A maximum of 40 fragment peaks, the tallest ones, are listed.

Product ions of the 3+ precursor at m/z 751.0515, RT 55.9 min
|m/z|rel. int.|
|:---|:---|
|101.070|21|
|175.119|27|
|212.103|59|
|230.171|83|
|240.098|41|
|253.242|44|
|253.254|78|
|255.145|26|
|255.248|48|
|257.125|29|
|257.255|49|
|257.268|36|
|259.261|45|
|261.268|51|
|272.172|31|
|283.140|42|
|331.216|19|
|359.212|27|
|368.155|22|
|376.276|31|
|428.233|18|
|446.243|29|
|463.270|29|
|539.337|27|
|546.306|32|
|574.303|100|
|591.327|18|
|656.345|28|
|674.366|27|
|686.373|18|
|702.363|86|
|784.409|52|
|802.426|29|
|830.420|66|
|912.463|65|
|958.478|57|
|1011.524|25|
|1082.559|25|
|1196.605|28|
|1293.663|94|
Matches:
  (tmt)-ESQQQQPNAVQQQQQPR: firm
Chemical formula: C89[13C]4H152N31[15N]O33 | Calculated monoisotopic mass: 2250.1304 Da | Share of listed intensity explained: 68% | Bond coverage: 14 of 16 | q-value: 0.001 | Protein match: Methyltransferase FkbM domain-containing protein (MGAL_10B079460, A0A8B6DT32) | Organism: Mytilus galloprovincialis
Fragment ions:
101.070 → immonium Q
175.119 → y1
212.103 → int(PN)
230.171 → intact tag
255.145 → y2-NH3
257.125 → int(QQ)
272.172 → y2
283.140 → int(PNA)
331.216 → a1
359.212 → b1
428.233 → b2-H2O
446.243 → b2
546.306 → a3
574.303 → b3
656.345 → y5
674.366 → a4
702.363 → b4
784.409 → y6
802.426 → a5
830.420 → b5
912.463 → y7
958.478 → b6
1011.524 → y8
1082.559 → y9
1196.605 → y10
1293.663 → y11

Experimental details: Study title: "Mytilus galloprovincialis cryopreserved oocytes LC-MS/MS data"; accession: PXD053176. Sample from Mytilus galloprovincialis. Experimental condition: material: oocytes; multiplexed conditions: seawater control, DMSO 1.5 M, ethylene glycol 1.5 M, each cryoprotectant with flash freezing or monitored slow freezing; fraction: 1. Protease used: trypsin. The data come from LTQ Orbitrap Elite.